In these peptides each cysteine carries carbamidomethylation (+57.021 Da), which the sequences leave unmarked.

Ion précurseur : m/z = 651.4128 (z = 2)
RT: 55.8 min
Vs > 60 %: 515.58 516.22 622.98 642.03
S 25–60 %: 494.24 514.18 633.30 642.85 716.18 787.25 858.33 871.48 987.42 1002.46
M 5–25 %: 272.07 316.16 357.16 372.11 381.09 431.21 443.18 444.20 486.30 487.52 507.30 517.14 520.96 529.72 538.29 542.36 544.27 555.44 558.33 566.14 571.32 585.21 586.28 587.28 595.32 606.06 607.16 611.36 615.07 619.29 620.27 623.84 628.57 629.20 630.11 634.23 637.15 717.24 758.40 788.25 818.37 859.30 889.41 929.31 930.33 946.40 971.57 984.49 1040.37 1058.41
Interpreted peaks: y7 (758.40), y8 (871.48), y9 (984.49), y10++ (542.36), b4 (431.21), b5 (544.27), b8 (858.33), b9 (971.57), a5 (516.22), prec-H2O++ (642.03), b8 M+1 (859.30)
Hits:
#1 FAVLLNSLILAK, probability 99%
Mods: none
Precursor mass error: -0.6 ppm
Bond coverage: 6 of 11
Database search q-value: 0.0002

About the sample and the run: Recorded for this sample: run type: standard; material: synthetic tryptic peptide pool. Measured on Orbitrap Fusion ETD (CID). MS2 resolution: low (0.5 m/z tolerance). These are synthetic peptides, not a digest.